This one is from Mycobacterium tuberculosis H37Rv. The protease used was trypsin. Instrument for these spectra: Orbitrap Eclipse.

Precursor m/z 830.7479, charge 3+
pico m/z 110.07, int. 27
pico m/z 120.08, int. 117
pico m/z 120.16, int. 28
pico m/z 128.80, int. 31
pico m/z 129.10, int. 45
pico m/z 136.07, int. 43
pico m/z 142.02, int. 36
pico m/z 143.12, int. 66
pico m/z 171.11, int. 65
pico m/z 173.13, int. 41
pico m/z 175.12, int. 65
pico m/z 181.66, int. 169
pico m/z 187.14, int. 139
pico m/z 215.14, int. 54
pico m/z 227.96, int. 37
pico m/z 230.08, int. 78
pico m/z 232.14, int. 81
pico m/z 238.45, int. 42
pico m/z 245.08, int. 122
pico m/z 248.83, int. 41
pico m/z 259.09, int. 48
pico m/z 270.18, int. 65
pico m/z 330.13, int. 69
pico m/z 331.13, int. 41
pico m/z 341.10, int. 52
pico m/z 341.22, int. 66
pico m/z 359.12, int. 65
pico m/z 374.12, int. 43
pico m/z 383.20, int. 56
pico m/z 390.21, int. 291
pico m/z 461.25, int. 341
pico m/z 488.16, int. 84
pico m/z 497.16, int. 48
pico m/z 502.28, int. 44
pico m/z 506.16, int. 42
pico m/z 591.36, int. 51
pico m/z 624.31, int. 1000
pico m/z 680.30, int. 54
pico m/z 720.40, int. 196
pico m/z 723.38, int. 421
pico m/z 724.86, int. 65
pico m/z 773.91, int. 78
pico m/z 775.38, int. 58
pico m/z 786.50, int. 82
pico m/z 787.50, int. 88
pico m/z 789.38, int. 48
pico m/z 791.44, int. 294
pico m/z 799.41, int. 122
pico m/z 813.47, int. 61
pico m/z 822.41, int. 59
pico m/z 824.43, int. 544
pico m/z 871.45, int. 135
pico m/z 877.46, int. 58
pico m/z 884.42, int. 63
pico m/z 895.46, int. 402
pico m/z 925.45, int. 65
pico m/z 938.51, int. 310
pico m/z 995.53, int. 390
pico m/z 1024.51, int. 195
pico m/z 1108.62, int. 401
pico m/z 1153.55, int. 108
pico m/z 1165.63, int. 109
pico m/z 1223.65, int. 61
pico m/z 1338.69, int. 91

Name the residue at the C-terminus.
Arginine, symbol R.

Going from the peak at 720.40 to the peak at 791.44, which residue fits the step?
That is a gap of 71.04, so it matches alanine (A) (residue mass 71.04).

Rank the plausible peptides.
AVVALHEAFGLGGDEEATVYAGTGR (0.99)

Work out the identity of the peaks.
  175.12 y1
  232.14 y2
  390.21 y4
  461.25 y5
  624.31 y6
  723.38 y7
  824.43 y8
  895.46 y9
  1024.51 y10
  1153.55 y11
  171.11 b2
  270.18 b3
  341.22 b4
  591.36 b6
  720.40 b7
  791.44 b8
  938.51 b9
  995.53 b10
  1108.62 b11
  1165.63 b12
  884.42 b18++
  877.46 y9-H2O
  724.86 b15-H2O++
  789.38 b16-H2O++
  143.12 a2
  230.08 internal-GGD
  245.08 internal-DE
  259.09 internal-EE
  330.13 internal-EEA
  359.12 internal-GGDE
  374.12 internal-DEE
  110.07 immonium H
  120.08 immonium F
  136.07 immonium Y

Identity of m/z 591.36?
Peak m/z 591.36 -> b6: the first 6 residues (AVVALH), charge 1+.

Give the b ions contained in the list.
b2, b3, b4, b6, b7, b8, b9, b10, b11, b12 and b18.